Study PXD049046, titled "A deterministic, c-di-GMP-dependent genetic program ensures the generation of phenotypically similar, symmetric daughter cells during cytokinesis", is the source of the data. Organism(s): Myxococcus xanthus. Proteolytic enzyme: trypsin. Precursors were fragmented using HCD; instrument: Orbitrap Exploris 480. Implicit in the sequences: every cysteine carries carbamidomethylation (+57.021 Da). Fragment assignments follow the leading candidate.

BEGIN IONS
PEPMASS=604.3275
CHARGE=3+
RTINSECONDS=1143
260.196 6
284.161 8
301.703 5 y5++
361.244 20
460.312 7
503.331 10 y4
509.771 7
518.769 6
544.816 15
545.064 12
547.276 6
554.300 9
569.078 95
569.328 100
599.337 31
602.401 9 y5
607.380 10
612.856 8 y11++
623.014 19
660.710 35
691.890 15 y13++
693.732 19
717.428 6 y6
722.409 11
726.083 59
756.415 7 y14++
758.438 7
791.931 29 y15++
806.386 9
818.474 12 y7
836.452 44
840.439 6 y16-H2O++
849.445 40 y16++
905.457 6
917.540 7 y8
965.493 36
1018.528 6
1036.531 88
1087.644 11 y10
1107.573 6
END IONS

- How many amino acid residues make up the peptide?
  The peptide is 17 residues long.

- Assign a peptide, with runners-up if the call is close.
  - IDAETGHGLVTDVSLKR (99%)
Probable co-eluting peptide: TAAENDFVTLK (2+, m/z 604.81): 260.196 is y2; 361.244 is y3; 460.312 is y4; 607.380 is y5; 722.409 is y6; 836.452 is y7; 965.493 is y8; 1036.531 is y9; 1107.573 is y10